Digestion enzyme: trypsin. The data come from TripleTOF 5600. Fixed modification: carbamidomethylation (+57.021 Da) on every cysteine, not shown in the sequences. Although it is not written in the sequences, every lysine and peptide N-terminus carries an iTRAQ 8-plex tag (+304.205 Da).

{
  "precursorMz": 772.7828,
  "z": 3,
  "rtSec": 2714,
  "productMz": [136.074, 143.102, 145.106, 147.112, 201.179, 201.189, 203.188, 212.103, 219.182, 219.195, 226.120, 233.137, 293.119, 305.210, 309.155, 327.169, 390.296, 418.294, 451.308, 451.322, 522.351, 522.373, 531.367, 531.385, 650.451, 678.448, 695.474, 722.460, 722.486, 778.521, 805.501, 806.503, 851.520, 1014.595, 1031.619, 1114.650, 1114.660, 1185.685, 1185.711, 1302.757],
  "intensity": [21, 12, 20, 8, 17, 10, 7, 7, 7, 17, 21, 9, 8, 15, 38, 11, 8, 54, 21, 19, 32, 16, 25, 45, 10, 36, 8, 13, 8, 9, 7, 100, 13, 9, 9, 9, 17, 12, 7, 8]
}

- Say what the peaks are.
  806.503 -> b4+ | 418.294 -> b1+ | 531.385 -> b2+ | 678.448 -> b3+ | 522.351 -> y2+ | 136.074 -> imm(Y) | 226.120 -> QP internal | 451.322 -> y1+ | 1114.660 -> b7-H2O+ | 305.210 -> intact tag | 851.520 -> y5+ | 722.460 -> y4+ | 1185.685 -> b8-H2O+ | 650.451 -> a3+ | 1014.595 -> y6+ | 1031.619 -> b6+ | 1302.757 -> b9+ | 390.296 -> a1+

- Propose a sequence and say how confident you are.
  ILFQPQTAVYESLAK - 99%

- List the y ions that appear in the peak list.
  y1, y2, y4, y5 and y6.

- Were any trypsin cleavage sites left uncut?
  Missed cleavages: none.

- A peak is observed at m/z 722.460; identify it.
  The ion at m/z 722.460 is y4+, corresponding to the last 4 residues (SLAK), charge 1+.